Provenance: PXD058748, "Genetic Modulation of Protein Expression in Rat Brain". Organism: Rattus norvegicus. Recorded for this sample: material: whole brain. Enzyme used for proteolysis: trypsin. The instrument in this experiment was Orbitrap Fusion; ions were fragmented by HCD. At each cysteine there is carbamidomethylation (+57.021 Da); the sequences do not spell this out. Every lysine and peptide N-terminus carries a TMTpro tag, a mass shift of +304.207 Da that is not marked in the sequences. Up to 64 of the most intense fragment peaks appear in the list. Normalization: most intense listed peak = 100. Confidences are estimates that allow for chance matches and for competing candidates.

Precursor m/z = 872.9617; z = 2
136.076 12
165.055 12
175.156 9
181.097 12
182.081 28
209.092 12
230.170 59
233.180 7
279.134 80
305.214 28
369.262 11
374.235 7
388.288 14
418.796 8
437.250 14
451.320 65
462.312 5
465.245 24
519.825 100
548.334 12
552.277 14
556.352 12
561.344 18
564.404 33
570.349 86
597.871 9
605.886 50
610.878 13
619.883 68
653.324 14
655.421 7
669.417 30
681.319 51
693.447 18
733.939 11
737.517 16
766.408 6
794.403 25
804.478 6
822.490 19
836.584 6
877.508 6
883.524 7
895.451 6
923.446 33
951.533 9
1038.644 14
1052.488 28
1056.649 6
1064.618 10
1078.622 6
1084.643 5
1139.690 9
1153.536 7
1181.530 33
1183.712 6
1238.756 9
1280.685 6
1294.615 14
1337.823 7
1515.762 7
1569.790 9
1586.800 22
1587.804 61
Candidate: CSELEEELK (confidence 90%)
Mods: only the fixed ones
Chemical formula: C62[13C]14H127N13[15N]4O26S
Calculated monoisotopic mass: 1743.9210 Da
Mass error: -7.0 ppm
Cleavages seen: 8 of 8
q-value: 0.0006
Neutral mass: 1743.909 Da
Order taken from the database: none
Labelled peaks:
whole tag: 305.214
a1: 437.250
y1: 451.320
b1: 465.245
b2: 552.277
y2: 564.404
a3: 653.324
b3: 681.319
y3: 693.447
a4: 766.408
b4: 794.403
y4-H2O: 804.478
y4: 822.490
a5: 895.451
b5: 923.446
y5: 951.533
b6: 1052.488
y6: 1064.618
a7: 1153.536
b7: 1181.530
y8: 1280.685
b8: 1294.615